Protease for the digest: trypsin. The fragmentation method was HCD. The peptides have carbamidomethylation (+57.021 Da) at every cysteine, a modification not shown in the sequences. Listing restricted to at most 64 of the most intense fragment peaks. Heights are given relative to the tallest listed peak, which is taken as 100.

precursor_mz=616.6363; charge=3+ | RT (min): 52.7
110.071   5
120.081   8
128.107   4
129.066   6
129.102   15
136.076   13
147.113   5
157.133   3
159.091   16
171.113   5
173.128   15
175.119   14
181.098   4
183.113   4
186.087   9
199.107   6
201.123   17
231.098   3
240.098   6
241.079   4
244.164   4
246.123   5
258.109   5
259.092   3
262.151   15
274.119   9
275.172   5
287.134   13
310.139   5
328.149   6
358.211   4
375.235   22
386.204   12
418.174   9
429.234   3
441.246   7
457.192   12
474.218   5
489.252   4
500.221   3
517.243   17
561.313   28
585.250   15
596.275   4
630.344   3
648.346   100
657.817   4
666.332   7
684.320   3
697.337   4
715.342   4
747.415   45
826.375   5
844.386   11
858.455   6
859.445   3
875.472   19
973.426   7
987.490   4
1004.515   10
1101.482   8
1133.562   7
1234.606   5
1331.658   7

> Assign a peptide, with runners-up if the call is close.
VTGQMPTEEQVSWLSR [0.99]

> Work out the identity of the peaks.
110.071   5 [?]
120.081   8 [?]
128.107   4 [?]
129.066   6 [?]
129.102   15 [?]
136.076   13 [?]
147.113   5 [?]
157.133   3 [?]
159.091   16 [immonium W]
171.113   5 [int. PT-CO]
173.128   15 [a2]
175.119   14 [y1]
181.098   4 [int. PT-H2O]
183.113   4 [b2-H2O]
186.087   9 [int. GQ]
199.107   6 [int. PT]
201.123   17 [b2]
231.098   3 [int. TE]
240.098   6 [int. EQ-H2O]
241.079   4 [?]
244.164   4 [?]
246.123   5 [int. SW-CO]
258.109   5 [int. EQ]
259.092   3 [int. EE]
262.151   15 [y2]
274.119   9 [int. SW]
275.172   5 [?]
287.134   13 [int. TGQ]
310.139   5 [int. PTE-H2O]
328.149   6 [int. PTE]
358.211   4 [y3-NH3]
375.235   22 [y3]
386.204   12 [b4]
418.174   9 [int. TGQM]
429.234   3 [y7-H2O(2+)]
441.246   7 [?]
457.192   12 [int. PTEE]
474.218   5 [?]
489.252   4 [a5]
500.221   3 [b5-NH3]
517.243   17 [b5]
561.313   28 [y4]
585.250   15 [int. PTEEQ]
596.275   4 [?]
630.344   3 [?]
648.346   100 [y5]
657.817   4 [y11-NH3(2+)]
666.332   7 [y11(2+)]
684.320   3 [int. PTEEQV]
697.337   4 [b7-H2O]
715.342   4 [b7]
747.415   45 [y6]
826.375   5 [b8-H2O]
844.386   11 [b8]
858.455   6 [?]
859.445   3 [?]
875.472   19 [y7]
973.426   7 [b9]
987.490   4 [y8-NH3]
1004.515   10 [y8]
1101.482   8 [b10]
1133.562   7 [y9]
1234.606   5 [y10]
1331.658   7 [y11]

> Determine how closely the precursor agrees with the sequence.
With a calculated m/z of 616.6367, the error comes to -0.7 ppm.

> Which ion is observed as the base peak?
That peak, m/z 648.346, is y5: the last 5 residues (SWLSR), charge 1+.

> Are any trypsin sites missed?
Missed cleavages: none.

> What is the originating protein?
Citrate synthase, mitochondrial (Cs, Q9CZU6, Mus musculus), residues 124 to 139.